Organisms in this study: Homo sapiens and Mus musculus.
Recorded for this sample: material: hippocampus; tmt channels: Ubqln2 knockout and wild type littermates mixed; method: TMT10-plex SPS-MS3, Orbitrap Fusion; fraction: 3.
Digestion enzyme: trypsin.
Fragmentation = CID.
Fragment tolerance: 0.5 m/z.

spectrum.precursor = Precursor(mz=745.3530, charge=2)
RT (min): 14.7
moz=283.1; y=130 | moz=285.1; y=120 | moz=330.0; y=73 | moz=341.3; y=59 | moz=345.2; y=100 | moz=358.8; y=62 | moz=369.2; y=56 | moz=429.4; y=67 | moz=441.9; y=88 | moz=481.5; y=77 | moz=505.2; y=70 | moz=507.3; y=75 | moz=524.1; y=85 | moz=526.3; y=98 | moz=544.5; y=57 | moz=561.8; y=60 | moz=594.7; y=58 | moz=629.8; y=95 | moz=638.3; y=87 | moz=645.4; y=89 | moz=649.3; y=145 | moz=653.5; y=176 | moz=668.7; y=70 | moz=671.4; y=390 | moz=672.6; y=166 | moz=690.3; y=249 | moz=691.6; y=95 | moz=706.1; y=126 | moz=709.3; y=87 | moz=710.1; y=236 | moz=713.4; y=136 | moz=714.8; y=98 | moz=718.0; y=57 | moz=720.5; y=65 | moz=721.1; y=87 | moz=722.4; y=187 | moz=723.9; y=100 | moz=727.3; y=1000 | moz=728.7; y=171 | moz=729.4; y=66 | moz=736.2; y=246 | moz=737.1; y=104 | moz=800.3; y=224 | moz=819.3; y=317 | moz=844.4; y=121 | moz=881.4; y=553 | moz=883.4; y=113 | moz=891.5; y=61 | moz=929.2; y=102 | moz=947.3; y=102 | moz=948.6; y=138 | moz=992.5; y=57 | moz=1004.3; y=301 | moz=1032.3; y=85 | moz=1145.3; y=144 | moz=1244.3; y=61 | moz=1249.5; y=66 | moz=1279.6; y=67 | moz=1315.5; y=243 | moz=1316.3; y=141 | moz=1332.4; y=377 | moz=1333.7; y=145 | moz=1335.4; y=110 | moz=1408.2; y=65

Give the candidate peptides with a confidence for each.
(+229.16)-DSEEEGAGPVDR
Confidence: 0.99

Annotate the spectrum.
671.4 [y7]; 800.3 [y8]; 1145.3 [y11]; 345.2 [b1]; 690.3 [b4]; 819.3 [b5]; 947.3 [b7]; 1004.3 [b8]; 1315.5 [b11]; 526.3 [y5-NH3]; 929.2 [y9 or b7-H2O]; 736.2 [prec-H2O^2+]; 672.6 [y7 isotope]; 1316.3 [b11 isotope]